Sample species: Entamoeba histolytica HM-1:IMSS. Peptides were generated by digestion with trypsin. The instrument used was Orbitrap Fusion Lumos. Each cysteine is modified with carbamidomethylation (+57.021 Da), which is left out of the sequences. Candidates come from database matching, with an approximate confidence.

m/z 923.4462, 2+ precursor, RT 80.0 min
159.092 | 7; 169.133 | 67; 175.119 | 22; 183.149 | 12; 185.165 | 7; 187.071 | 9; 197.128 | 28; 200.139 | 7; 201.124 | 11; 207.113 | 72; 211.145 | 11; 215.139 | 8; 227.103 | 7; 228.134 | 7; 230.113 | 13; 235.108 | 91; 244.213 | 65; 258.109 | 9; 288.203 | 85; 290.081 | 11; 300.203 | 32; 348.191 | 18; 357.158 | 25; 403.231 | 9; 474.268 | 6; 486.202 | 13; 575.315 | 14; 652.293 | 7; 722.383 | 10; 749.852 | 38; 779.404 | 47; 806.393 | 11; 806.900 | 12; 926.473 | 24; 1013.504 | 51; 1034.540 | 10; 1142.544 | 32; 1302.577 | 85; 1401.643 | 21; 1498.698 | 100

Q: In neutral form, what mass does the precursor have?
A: 1844.878 Da [(m/z − 1.00728) × 2].

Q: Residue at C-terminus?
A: Residue: arginine (R).

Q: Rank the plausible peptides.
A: AYLPVCESFGFTADLR
P(correct): 99%

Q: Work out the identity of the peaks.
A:
mz,ion
175.119,y1
288.203,y2
403.231,y3
474.268,y4
575.315,y5
722.383,y6
779.404,y7
926.473,y8
1013.504,y9
1142.544,y10
1302.577,y11
1401.643,y12
1498.698,y13
749.852,y13²⁺
806.393,y14²⁺
235.108,b2
348.191,b3
207.113,a2
169.133,internal-PV-CO
183.149,internal-LP-CO
187.071,internal-AD
197.128,internal-PV
211.145,internal-LP
290.081,internal-CE
357.158,internal-PVC
486.202,internal-PVCE
806.900,y14²⁺ 13C

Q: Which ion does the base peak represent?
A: What appears at m/z 1498.698 is y13, namely the last 13 residues (PVCESFGFTADLR), charge 1+.

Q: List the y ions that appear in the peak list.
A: y1, y2, y3, y4, y5, y6, y7, y8, y9, y10, y11, y12, y13 and y14.